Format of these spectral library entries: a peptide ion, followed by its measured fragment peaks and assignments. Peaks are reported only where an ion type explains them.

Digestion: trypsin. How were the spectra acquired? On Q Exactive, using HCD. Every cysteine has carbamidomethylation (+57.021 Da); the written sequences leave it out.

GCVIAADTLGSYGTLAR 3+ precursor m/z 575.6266
```text
136.08(34) [Y immonium]
175.12(16) [y(1)+]
185.13(11) [internal IA]
185.16(9) [internal VI-CO]
190.06(9) [a(2)+]
213.16(11) [internal VI]
218.06(48) [b(2)+]
317.13(25) [b(3)+]
331.69(8) [y(6)-H2O++]
430.21(8) [b(4)+]
517.31(49) [y(5)+]
572.28(10) [b(6)+]
680.37(25) [y(6)+]
767.40(23) [y(7)+]
806.41(23) [y(8)-H2O+]
824.43(100) [y(8)+]
919.48(8) [y(9)-H2O+]
937.50(19) [y(9)+]
```
Certainty: 99%

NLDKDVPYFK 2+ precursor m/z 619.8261
```text
120.08(64) [F immonium]
129.10(62) [y(1)-H2O+]
130.09(30) [y(1)-NH3+]
136.08(16) [Y immonium]
147.11(48) [y(1)+]
200.14(100) [a(2)+]
228.13(28) [b(2)+]
233.13(7) [internal PY-CO]
261.12(19) [internal PY]
276.17(9) [y(2)-H2O+]
294.18(53) [y(2)+]
343.16(8) [b(3)+]
408.19(10) [internal PYF]
448.75(8) [y(7)++]
457.25(11) [y(3)+]
506.26(13) [y(8)++]
554.30(93) [y(4)+]
562.80(20) [y(9)++]
569.26(12) [b(5)-NH3+]
586.28(20) [b(5)+]
653.37(23) [y(5)+]
685.35(29) [b(6)+]
768.39(31) [y(6)+]
896.48(20) [y(7)+]
945.46(15) [b(8)+]
1011.51(57) [y(8)+]
```
Certainty: 99%

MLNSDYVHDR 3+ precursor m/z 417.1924
```text
104.05(87) [M immonium]
110.07(20) [H immonium]
136.08(48) [Y immonium]
174.09(18) [internal NS-CO]
175.12(56) [y(1)+]
202.08(27) [internal NS]
214.11(12) [y(3)++]
217.14(100) [a(2)+]
228.13(11) [internal LN]
263.64(10) [y(4)++]
290.15(21) [y(2)+]
317.11(14) [internal NSD]
345.17(13) [y(5)++]
402.69(7) [y(6)++]
410.18(8) [y(3)-NH3+]
427.20(78) [y(3)+]
494.71(11) [y(8)-NH3++]
526.27(52) [y(4)+]
689.34(56) [y(5)+]
804.36(25) [y(6)+]
891.40(39) [y(7)+]
1005.44(15) [y(8)+]
```
Certainty: 99%

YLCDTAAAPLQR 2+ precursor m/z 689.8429
```text
133.04(33) [C(cam) immonium]
136.08(100) [Y immonium]
175.12(18) [y(1)+]
249.16(77) [a(2)+]
274.12(7) [internal LC]
276.06(18) [internal CD]
277.16(26) [b(2)+]
359.10(14) [internal CDT-H2O]
377.11(14) [internal CDT]
437.18(10) [b(3)+]
448.15(8) [internal CDTA]
496.29(12) [y(4)-NH3+]
513.32(69) [y(4)+]
584.35(42) [y(5)+]
655.39(72) [y(6)+]
726.43(56) [y(7)+]
942.50(46) [y(9)+]
1084.52(8) [y(10)-H2O+]
1102.53(56) [y(10)+]
```
Certainty: 99%

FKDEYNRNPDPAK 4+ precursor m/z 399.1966
```text
120.08(63) [F immonium]
129.10(100) [y(1)-H2O+]
130.09(25) [y(1)-NH3+]
136.08(35) [Y immonium]
141.10(19) [internal PA-CO]
147.11(41) [y(1)+]
158.11(9) [y(3)++]
169.10(16) [internal PA]
200.14(5) [y(2)-H2O+]
213.09(18) [internal PD]
218.15(29) [y(2)+]
264.15(11) [y(5)++]
276.17(12) [b(2)+]
315.20(73) [y(3)+]
391.20(7) [b(3)+]
477.23(7) [b(7)++]
483.23(6) [b(12)+++]
520.25(7) [b(4)+]
525.74(10) [b(8)-NH3++]
534.25(39) [b(8)++]
```
Certainty: 99%

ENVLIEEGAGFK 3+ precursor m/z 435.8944
```text
102.06(87) [a(1)+]
120.08(42) [F immonium]
129.10(33) [y(1)-H2O+]
130.09(21) [y(1)-NH3+]
147.11(40) [y(1)+]
185.17(11) [internal VL-CO]
213.16(10) [internal VL]
226.08(16) [b(2)-H2O+]
244.09(71) [b(2)+]
294.18(24) [y(2)+]
325.15(59) [b(3)-H2O+]
343.16(100) [b(3)+]
351.20(52) [y(3)+]
422.24(21) [y(4)+]
428.25(10) [a(4)+]
438.24(14) [b(4)-H2O+]
456.25(32) [b(4)+]
479.26(70) [y(5)+]
590.29(24) [y(6)-H2O+]
608.30(37) [y(6)+]
719.34(28) [y(7)-H2O+]
737.35(27) [y(7)+]
```
Certainty: 99%